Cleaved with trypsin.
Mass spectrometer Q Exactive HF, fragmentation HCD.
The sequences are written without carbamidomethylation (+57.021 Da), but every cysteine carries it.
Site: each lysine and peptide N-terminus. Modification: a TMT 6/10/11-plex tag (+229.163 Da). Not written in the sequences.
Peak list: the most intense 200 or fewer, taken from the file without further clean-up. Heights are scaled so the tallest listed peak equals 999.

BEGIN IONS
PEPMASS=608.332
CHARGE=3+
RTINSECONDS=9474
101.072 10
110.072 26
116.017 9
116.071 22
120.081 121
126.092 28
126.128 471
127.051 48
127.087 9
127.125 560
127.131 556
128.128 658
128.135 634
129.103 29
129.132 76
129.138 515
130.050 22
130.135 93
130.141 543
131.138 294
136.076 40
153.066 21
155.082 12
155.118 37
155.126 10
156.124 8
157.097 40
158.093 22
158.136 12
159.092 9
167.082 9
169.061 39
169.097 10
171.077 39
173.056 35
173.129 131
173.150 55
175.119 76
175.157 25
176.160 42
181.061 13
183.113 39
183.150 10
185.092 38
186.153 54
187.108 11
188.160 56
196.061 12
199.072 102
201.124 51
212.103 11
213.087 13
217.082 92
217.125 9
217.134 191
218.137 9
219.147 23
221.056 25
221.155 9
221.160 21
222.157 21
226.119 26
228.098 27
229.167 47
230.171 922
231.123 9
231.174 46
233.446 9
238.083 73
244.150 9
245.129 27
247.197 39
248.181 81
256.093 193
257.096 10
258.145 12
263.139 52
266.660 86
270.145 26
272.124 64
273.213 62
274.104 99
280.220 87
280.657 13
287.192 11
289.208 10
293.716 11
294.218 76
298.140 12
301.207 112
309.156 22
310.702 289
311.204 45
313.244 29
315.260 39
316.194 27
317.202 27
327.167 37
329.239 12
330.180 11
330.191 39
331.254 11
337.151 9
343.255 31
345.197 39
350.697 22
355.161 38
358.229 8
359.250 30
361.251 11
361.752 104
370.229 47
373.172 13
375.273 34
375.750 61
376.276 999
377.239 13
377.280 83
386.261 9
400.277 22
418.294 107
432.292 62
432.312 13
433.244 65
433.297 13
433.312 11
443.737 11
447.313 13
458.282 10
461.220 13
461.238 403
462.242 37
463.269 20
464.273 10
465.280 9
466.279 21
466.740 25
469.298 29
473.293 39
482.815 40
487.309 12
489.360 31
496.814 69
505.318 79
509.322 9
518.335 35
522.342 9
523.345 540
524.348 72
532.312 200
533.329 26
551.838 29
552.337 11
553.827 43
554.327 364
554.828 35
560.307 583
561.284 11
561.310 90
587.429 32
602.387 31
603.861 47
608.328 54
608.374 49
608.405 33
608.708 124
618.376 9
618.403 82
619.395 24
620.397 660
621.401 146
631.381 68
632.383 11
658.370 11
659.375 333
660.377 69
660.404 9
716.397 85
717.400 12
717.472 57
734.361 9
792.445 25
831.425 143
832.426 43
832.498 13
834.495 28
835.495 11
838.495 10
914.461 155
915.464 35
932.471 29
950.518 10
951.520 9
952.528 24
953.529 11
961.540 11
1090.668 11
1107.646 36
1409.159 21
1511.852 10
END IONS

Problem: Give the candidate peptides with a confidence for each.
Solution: ACVVGDTVGDPFK - secure

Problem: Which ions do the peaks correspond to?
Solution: 376.276: y1, 523.345: y2, 620.397: y3, 310.702: y3^2+, 792.445: y5, 301.207: b1, 461.238: b2, 560.307: b3, 659.375: b4, 716.397: b5, 831.425: b6, 932.471: b7, 359.250: y1-17, 602.387: y3-18, 914.461: b7-18, 273.213: a1, 433.244: a2, 532.312: a3, 631.381: a4, 608.328: parent^3+, 129.103: int VG-28, 157.097: int VG, 173.056: int GD, 173.129: int TV-28, 183.113: int TV-18, 185.092: int DP-28, 199.072: int DT-18, 201.124: int TV, 213.087: int DP, 217.082: int DT, 217.134: int PF-28, 245.129: int PF, 256.093: int GDT-18, 258.145: int TVG, 272.124: int VGD, 274.104: int GDT, 373.172: int VGDT, 120.081: immonium F, 230.171: cleaved tag, 126.128: reporter, 127.125: reporter, 127.131: reporter, 128.128: reporter, 128.135: reporter, 129.132: reporter, 129.138: reporter, 130.135: reporter, 130.141: reporter, 131.138: reporter, 218.137: int PF-28 iso1, 231.174: cleaved tag iso1, 257.096: int GDT-18 iso1, 311.204: y3^2+ iso1, 377.280: y1 iso1, 462.242: b2 iso1, 524.348: y2 iso1, 561.310: b3 iso1, 621.401: y3 iso1, 632.383: a4 iso1, 660.377: b4 iso1, 717.400: b5 iso1, 832.426: b6 iso1, 915.464: b7-18 iso1
Probably co-isolated: KYLEDVLEK, charge 3, m/z 608.71; its peaks: 505.318: y2, 618.403: y3, 717.472: y4, 832.498: y5, 961.540: y6, 1107.646: b5